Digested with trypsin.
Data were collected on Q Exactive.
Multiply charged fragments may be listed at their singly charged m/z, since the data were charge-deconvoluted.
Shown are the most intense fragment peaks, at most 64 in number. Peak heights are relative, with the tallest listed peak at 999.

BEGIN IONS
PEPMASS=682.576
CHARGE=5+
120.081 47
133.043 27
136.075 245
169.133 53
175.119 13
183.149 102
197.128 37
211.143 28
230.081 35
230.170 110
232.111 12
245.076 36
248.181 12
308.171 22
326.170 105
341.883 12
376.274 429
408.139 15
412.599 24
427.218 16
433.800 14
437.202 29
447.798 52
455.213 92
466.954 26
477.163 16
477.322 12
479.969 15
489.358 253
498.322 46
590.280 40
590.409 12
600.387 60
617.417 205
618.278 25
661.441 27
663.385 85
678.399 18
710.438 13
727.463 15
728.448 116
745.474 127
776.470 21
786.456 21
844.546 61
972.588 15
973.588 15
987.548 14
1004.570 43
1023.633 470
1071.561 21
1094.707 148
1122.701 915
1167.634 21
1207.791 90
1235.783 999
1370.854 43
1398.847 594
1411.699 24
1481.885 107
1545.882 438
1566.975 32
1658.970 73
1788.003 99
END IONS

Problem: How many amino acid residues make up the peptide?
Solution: 22 residues in total.

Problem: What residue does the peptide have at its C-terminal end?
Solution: Residue: lysine (K).

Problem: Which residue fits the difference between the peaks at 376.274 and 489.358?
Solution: The gap is 113.084, which matches leucine or isoleucine (L/I), residue mass 113.084.

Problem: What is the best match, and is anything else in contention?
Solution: (tmt)-K(tmt)HGLEVIYM(ox)IEPIDEYC(cam)VQQLK(tmt) [99%]

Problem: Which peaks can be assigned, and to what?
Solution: b7+ at 1235.78, b6+ at 1122.70, b8+ at 1398.85, b5+ at 1023.63, b9+ at 1545.88, y1+ at 376.27, y2+ at 489.36, imm(Y) at 136.08, y3+ at 617.42, a6+ at 1094.71, y4+ at 745.47, y4-NH3+ at 728.45, intact tag at 230.17, b9-CH4SO+ at 1481.89, int PID at 326.17, int PI-CO at 183.15, b11+ at 1788.00, int EPID at 455.21, a7+ at 1207.79, b10+ at 1658.97, y5+ at 844.55, y3-NH3+ at 600.39, b4++ at 447.80, a8+ at 1370.85, y6+ at 1004.57, int DE at 245.08, int PI at 211.14, imm(C(cam)) at 133.04, b8+++ at 466.95, int PIDEY at 618.28, b7+++ at 412.60, y9+ at 1411.70, int HGL at 308.17, y7+ at 1167.63, int DEY at 408.14, y4-H2O+ at 727.46, y6-NH3+ at 987.55, b5+++ at 341.88